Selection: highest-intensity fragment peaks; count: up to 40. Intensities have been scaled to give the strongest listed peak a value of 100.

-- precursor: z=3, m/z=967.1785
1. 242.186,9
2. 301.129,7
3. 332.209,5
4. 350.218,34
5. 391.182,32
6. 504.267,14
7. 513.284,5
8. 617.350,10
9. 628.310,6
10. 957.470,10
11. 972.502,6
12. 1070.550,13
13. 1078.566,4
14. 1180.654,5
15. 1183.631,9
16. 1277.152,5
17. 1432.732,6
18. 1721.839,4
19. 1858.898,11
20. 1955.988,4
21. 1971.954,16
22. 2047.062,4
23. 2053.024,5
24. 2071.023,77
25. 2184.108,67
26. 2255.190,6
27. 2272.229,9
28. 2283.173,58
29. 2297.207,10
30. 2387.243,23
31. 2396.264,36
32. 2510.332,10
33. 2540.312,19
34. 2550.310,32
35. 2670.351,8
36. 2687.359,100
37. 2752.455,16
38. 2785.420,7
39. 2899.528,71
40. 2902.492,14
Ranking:
1. IVHYDSELLLQGVHDHVDIVLLKDE (confidence 0.99)
Formula: C131H207N33O41; Calculated mass: 2898.5127 Da; Mass error: +0.3 ppm; Explained intensity: 86%; Bond coverage: 16 of 24; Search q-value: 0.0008; Observed mass: 2898.514 Da; Residues whose order the peaks leave open: I1-V2, S6-L8, Q11-V13, H14-D15, H16-V17, K23-D24
Fragment ions: 242.19 (int(LK)), 301.13 (int(HY)), 332.21 (b3-H2O), 350.22 (b3), 391.18 (y3), 504.27 (y4), 513.28 (b4), 617.35 (y5), 628.31 (b5), 957.47 (b8), 1070.55 (b9), 1180.65 (y10), 1183.63 (b10), 1432.73 (y12), 1955.99 (b17), 2053.02 (b18-H2O), 2071.02 (b18), 2184.11 (b19), 2255.19 (y20-NH3), 2272.23 (y20), 2283.17 (b20), 2387.24 (y21), 2396.26 (b21), 2550.31 (y22), 2670.35 (y23-NH3), 2687.36 (y23), 2752.46 (b24), 2899.53 (prec)

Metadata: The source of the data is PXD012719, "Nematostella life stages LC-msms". The sample was taken from Nematostella vectensis. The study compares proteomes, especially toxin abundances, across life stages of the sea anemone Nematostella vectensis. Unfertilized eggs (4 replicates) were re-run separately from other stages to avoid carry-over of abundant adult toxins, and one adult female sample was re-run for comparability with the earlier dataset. The digesting enzyme was trypsin. Mass spectrometer used: Q Exactive. These are deconvoluted peaks, so an ion of higher charge, the precursor included, can appear at its 1+ m/z.